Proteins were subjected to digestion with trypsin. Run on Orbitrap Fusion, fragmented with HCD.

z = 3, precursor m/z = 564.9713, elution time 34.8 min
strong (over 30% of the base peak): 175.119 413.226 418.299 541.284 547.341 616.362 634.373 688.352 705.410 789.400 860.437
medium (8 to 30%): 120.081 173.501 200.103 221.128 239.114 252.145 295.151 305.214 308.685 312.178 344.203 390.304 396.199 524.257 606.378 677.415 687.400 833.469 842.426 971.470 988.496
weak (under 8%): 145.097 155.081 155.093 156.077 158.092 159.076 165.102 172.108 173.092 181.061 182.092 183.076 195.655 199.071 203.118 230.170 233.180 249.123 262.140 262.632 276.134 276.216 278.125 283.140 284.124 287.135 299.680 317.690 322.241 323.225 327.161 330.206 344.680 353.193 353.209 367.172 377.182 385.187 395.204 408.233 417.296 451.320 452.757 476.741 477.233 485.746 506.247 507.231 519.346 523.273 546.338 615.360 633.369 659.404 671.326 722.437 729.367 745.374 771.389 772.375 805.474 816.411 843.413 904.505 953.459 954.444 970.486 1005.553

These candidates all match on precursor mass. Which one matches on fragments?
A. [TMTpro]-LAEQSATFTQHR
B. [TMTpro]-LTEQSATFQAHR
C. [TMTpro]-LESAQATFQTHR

Selected: C, [TMTpro]-LESAQATFQTHR. Compare the matched b and y ions: 12 for A, 4 for B and 17 for C.

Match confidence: 99%
Fragment assignments: y1 175.119; y2 312.178; y3 413.226; y4 541.284; y5 688.352; y5++ 344.680; y6 789.400; y6++ 395.204; y7 860.437; y8 988.496; b1 418.299; b2 547.341; b3 634.373; b4 705.410; b5 833.469; b6 904.505; b7 1005.553; y1-NH3 158.092; y2-NH3 295.151; y3-NH3 396.199; y4-H2O 523.273; y4-NH3 524.257; y4-H2O++ 262.140; y4-NH3++ 262.632; y5-NH3 671.326; y6-H2O 771.389; y6-NH3 772.375; y7-H2O 842.426; y7-NH3 843.413; y8-H2O 970.486; y8-NH3 971.470; y8-H2O++ 485.746; b3-H2O 616.362; b4-H2O 687.400; a1 390.304; a2 519.346; a3 606.378; a4 677.415; a5 805.474; int(AT-CO) 145.097; int(AT-H2O) 155.081; int(SA) 159.076; int(AQ-CO) 172.108; int(AT) 173.092; int(AQ) 200.103; int(TF-CO) 221.128; int(TH) 239.114; int(TF) 249.123; int(FQ) 276.134; int(SAQ) 287.135; int(QTH) 367.172; int(TFQ) 377.182; immonium F 120.081; cleaved tag 305.214